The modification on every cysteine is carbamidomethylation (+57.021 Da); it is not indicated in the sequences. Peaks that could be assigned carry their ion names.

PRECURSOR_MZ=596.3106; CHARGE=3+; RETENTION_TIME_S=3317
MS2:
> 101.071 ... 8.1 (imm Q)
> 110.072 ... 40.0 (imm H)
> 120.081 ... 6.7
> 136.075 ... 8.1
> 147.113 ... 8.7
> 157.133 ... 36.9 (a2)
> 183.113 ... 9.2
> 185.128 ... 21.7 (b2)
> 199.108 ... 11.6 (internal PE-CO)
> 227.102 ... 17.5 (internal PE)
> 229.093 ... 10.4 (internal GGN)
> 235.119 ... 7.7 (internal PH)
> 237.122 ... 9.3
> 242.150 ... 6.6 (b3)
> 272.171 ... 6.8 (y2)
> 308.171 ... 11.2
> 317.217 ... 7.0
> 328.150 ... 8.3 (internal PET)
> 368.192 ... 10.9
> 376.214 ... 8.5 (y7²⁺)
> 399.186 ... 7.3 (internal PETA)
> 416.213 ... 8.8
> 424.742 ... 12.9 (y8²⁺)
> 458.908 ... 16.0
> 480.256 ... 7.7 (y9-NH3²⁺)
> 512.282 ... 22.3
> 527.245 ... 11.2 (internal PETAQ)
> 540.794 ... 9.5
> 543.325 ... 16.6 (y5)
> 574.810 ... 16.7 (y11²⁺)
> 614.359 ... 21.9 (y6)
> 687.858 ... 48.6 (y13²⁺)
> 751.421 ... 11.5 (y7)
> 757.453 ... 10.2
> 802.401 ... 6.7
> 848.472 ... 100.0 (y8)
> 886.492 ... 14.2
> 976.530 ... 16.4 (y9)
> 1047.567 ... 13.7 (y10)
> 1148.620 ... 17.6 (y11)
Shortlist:
* LAGGNPETAQPHAGTLPR, very high, 99%
Modifications: none
Elemental formula: C76H123N25O25
Precursor mass error: -1.2 ppm
Intensity explained: 75%
Protein match: Rho GTPase-activating protein 17 (ARHGAP17, Q68EM7)
Protein positions: 779-796
Precursor neutral mass: 1785.910 Da
Residues the ladder does not order: L1-A2, G4-N5, P6-E7, G14-L16, P17-R18

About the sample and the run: Organism of origin: Homo sapiens. The sample: material: cultured cells; method: SILAC triplex (light, medium, heavy), Q Exactive HCD DDA; mixed cell types: embryonic stem cells, embryonic stem cell-derived MSC, bone marrow-derived MSC; extract: nuclear protein fraction; fraction: 8. Note that fragmentation was by HCD.